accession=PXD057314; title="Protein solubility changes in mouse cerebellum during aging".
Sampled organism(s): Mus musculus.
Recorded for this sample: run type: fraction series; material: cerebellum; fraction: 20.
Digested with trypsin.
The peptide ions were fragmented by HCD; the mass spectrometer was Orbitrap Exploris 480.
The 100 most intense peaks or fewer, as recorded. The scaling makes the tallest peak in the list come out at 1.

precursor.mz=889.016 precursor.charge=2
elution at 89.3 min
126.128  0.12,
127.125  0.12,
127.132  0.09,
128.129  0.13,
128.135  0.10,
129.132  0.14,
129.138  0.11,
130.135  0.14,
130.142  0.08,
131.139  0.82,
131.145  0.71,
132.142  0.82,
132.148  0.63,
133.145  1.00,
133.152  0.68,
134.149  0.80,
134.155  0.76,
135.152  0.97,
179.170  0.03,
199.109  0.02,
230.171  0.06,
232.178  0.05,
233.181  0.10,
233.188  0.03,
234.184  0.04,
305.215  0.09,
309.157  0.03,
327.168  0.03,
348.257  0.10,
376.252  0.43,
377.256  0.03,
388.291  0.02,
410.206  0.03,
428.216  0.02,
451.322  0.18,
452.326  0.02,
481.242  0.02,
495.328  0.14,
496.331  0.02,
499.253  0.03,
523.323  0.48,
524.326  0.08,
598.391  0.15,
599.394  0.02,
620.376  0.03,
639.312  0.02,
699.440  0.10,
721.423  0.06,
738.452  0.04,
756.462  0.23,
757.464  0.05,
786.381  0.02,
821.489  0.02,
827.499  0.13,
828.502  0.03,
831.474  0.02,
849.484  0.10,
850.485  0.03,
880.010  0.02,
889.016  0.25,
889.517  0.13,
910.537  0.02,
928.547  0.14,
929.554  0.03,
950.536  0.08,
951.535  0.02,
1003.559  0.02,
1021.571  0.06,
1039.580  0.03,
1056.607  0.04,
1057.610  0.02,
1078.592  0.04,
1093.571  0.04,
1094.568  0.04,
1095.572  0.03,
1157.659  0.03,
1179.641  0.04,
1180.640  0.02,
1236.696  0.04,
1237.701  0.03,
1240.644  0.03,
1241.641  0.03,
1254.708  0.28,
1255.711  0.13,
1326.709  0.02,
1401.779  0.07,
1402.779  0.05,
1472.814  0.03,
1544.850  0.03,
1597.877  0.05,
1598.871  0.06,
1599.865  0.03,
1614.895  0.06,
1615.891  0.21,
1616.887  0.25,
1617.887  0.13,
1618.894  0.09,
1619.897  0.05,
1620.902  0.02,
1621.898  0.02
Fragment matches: [(451.322, "y1+"), (598.391, "y2+"), (699.440, "y3+"), (756.462, "y4+"), (827.499, "y5+"), (928.547, "y6+"), (1056.607, "y7+"), (1157.659, "y8+"), (1254.708, "y9+"), (1401.779, "y10+"), (376.252, "b1+"), (523.323, "b2+"), (620.376, "b3+"), (721.423, "b4+"), (849.484, "b5+"), (950.536, "b6+"), (1021.571, "b7+"), (1078.592, "b8+"), (1179.641, "b9+"), (1326.709, "b10+"), (738.452, "y4-H2O+"), (910.537, "y6-H2O+"), (1039.580, "y7-NH3+"), (1236.696, "y9-H2O+"), (831.474, "b5-H2O+"), (1003.559, "b7-H2O+"), (348.257, "a1+"), (495.328, "a2+"), (821.489, "a5+"), (880.010, "precursor-H2O++"), (889.016, "precursor++"), (199.109, "int. PT"), (309.157, "int. PTQ-H2O"), (327.168, "int. PTQ"), (428.216, "int. PTQT"), (499.253, "int. PTQTA"), (305.215, "intact tag"), (126.128, "reporter"), (127.125, "reporter"), (127.132, "reporter"), (128.129, "reporter"), (128.135, "reporter"), (129.132, "reporter"), (129.138, "reporter"), (130.135, "reporter"), (130.142, "reporter"), (131.139, "reporter"), (131.145, "reporter"), (132.142, "reporter"), (132.148, "reporter"), (133.145, "reporter"), (133.152, "reporter"), (134.149, "reporter"), (134.155, "reporter"), (135.152, "reporter"), (377.256, "b1+ M+1"), (452.326, "y1+ M+1"), (496.331, "a2+ M+1"), (524.326, "b2+ M+1"), (599.394, "y2+ M+1"), (757.464, "y4+ M+1"), (828.502, "y5+ M+1"), (850.485, "b5+ M+1"), (889.517, "precursor++ M+1"), (929.554, "y6+ M+1"), (951.535, "b6+ M+1"), (1057.610, "y7+ M+1"), (1180.640, "b9+ M+1"), (1237.701, "y9-H2O+ M+1"), (1255.711, "y9+ M+1"), (1402.779, "y10+ M+1")]
Putative IDs:
#1 (tmtpro)-AFPTQTAGTFK(tmtpro), probability 0.99
Modified residues: a TMTpro tag on the N-terminus and a TMTpro tag on K11
Formula: C70[13C]14H131N15[15N]4O22
Calculated monoisotopic mass: 1776.0067 Da
Explained intensity: 89%
Backbone bonds with an ion: 10 of 10
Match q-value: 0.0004
Species: Mus musculus
Measured neutral mass: 1776.017 Da
Order not fixed by the main ion series: none